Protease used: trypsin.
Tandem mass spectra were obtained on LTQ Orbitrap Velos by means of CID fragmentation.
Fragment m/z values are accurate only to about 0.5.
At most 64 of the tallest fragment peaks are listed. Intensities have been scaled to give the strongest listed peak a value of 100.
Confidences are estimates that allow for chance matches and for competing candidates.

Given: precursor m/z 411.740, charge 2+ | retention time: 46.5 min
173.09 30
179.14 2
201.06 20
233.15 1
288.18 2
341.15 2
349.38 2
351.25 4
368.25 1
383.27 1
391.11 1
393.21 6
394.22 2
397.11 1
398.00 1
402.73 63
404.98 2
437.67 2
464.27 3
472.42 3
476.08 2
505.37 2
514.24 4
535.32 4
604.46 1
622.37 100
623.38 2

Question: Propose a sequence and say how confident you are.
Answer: {"SLSALGFK": "99%"}

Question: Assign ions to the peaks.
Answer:
  173.09 a2
  201.06 b2
  351.25 y3
  402.73 precursor-H2O++
  464.27 y4
  472.42 b5
  535.32 y5
  622.37 y6
  623.38 y6 isotope

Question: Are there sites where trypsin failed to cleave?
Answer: None present.

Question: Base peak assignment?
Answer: What appears at m/z 622.37 is y6, namely the last 6 residues (SALGFK), charge 1+.